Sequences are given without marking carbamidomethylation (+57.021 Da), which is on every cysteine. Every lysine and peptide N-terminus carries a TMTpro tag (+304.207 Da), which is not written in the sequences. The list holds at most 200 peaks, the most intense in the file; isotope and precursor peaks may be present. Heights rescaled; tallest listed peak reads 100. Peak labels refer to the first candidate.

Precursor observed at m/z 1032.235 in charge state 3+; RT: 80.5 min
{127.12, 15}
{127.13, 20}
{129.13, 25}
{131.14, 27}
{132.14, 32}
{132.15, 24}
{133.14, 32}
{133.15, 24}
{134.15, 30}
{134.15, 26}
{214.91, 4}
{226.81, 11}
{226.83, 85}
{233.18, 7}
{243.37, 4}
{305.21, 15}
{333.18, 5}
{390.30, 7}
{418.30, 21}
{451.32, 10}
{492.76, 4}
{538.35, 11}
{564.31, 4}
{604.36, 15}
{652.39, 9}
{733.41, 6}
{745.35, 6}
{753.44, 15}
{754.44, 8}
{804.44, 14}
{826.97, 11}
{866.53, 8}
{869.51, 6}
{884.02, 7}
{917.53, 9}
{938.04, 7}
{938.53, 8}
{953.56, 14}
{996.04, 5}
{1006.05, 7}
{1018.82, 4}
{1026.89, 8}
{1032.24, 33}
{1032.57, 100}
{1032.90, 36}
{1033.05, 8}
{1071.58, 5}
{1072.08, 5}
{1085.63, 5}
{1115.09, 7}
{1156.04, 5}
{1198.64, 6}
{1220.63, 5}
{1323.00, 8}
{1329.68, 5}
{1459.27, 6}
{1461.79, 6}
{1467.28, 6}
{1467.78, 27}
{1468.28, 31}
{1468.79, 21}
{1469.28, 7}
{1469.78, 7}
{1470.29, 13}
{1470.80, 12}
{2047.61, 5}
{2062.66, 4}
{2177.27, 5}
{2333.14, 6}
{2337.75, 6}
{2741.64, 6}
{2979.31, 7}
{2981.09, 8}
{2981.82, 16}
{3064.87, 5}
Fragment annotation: 451.32 [y1]; 538.35 [y2]; 652.39 [y3]; 753.44 [y4]; 866.53 [y5]; 953.56 [y6]; 1198.64 [y8]; 1329.68 [y9]; 938.04 [y11^2]; 418.30 [b1]; 604.36 [b3]; 733.41 [b4]; 804.44 [b5]; 917.53 [b6]; 1220.63 [b9]; 826.97 [b10^2]; 1006.05 [b13^2]; 1071.58 [b14^2]; 1115.09 [b15^2]; 390.30 [a1]; 1032.24 [parent^3]; 305.21 [whole tag]; 127.12 [tag reporter]; 127.13 [tag reporter]; 129.13 [tag reporter]; 131.14 [tag reporter]; 132.14 [tag reporter]; 132.15 [tag reporter]; 133.14 [tag reporter]; 133.15 [tag reporter]; 134.15 [tag reporter]; 134.15 [tag reporter]; 754.44 [y4 isotope]; 938.53 [y11^2 isotope]; 1032.57 [parent^3 isotope]; 1032.90 [parent^3 2nd isotope]; 1072.08 [b14^2 isotope]
Candidate peptides:
1. IADEAITSDKLMNMSITNSK 99%
Modifications: only the fixed ones | Chemical formula: C114[13C]21H231N27[15N]6O43S2 | Calculated mass: 3093.6872 Da | Intensity explained: 63% | Source protein: Cell wall surface anchor family protein (Bd2872, Q6MJA9) | Taxon: Bdellovibrio bacteriovorus | Measured neutral mass: 3093.683 Da

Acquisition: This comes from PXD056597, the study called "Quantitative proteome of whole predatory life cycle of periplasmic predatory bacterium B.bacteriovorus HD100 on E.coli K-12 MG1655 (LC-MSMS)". Source species: Bdellovibrio bacteriovorus HD100. Proteins were digested with trypsin. Spectra were acquired on Orbitrap Fusion Lumos.